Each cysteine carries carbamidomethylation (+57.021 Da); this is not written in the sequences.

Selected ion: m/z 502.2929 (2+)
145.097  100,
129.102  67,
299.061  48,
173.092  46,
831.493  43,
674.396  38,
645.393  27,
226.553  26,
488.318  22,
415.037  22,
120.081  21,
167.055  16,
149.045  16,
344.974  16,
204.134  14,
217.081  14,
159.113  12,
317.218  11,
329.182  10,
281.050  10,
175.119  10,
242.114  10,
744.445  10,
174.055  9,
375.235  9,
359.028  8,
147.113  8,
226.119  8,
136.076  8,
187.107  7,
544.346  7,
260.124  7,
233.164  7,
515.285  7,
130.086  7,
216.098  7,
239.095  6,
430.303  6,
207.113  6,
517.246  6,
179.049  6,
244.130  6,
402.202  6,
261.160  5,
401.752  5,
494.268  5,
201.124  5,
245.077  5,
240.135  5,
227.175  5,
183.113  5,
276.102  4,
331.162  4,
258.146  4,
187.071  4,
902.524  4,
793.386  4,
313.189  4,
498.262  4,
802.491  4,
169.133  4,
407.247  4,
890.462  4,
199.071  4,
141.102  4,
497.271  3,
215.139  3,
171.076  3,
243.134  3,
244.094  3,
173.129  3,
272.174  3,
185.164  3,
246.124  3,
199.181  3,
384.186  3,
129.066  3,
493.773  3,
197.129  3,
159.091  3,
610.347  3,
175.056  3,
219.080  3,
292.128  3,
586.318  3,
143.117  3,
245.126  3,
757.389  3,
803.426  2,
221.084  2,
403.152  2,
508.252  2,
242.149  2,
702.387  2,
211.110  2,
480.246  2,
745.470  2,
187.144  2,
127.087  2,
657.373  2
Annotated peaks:
- 145.097: a(2)
- 129.102: y(1)-H2O
- 173.092: b(2)
- 831.493: y(8)
- 645.393: y(6)
- 204.134: y(2)
- 317.218: y(3)
- 329.182: TNL internal
- 242.114: b(3)-H2O
- 147.113: y(1)
- 187.107: y(2)-NH3
- 544.346: y(5)
- 260.124: b(3)
- 130.086: y(1)-NH3
- 430.303: y(4)
- 240.135: ASV-H2O internal
- 258.146: ASV internal
- 902.524: y(9)
- 407.247: y(8)-H2O 2+
Call: TASVTNLLGK
P(correct): 0.99
Could also be: -
Modifications: none
Calculated mass: 1002.5710 Da
Share of listed intensity explained: 41%
Organism: Fervidobacterium changbaicum
Termini: one end was not made by the enzyme

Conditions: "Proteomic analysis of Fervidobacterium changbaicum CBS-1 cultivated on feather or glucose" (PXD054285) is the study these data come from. Taxonomy: Fervidobacterium changbaicum. Conditions of this sample: strain: CBS-1; genome: CP026721. Protein cleavage by trypsin. Acquisition was done on Orbitrap Exploris 480.